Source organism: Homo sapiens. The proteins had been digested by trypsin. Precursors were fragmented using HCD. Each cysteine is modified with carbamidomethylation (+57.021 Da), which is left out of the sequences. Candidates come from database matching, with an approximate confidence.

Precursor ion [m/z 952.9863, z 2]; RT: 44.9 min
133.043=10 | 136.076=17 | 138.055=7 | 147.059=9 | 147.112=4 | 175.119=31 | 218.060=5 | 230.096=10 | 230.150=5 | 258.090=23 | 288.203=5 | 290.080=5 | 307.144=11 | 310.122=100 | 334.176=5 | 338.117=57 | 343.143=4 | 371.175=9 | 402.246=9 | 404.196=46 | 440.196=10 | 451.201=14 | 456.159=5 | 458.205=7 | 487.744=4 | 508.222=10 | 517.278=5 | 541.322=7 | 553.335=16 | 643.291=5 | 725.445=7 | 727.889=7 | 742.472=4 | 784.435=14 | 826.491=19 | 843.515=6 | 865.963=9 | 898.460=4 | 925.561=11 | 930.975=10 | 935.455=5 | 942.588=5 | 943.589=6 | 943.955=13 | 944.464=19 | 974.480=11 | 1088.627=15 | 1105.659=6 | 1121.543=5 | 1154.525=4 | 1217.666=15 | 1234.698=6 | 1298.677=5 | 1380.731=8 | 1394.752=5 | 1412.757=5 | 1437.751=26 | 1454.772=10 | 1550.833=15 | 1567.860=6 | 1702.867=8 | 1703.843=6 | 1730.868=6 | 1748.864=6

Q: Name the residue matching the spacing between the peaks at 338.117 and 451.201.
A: Gap of 113.084 observed, consistent with residue mass 113.084 for leucine or isoleucine (L/I).

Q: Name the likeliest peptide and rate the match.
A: [Carbamyl]-MYLGYEYVTAIRNLR (99%)

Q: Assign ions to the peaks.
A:
175.119 y1
288.203 y2
402.246 y3
742.472 y6
843.515 y7
942.588 y8
1105.659 y9
553.335 y9++
1234.698 y10
1454.772 y12
727.889 y12++
1567.860 y13
784.435 y13++
865.963 y14++
338.117 b2
451.201 b3
508.222 b4
1730.868 b14
541.322 y4-NH3
725.445 y6-NH3
826.491 y7-NH3
925.561 y8-NH3
1088.627 y9-NH3
1217.666 y10-NH3
1380.731 y11-NH3
1437.751 y12-NH3
1550.833 y13-NH3
147.059 a1
310.122 a2
1702.867 a14
944.464 precursor-NH3++
334.176 internal YLG
136.076 imm. Y

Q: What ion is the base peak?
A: m/z 310.122 corresponds to a2, i.e. the first 2 residues (MY), charge 1+, minus CO.

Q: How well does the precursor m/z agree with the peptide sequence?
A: The calculated m/z equals 952.9880; accordingly, the error equals -1.8 ppm.

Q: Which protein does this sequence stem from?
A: Serotransferrin (TF, P02787), residues 332 to 346.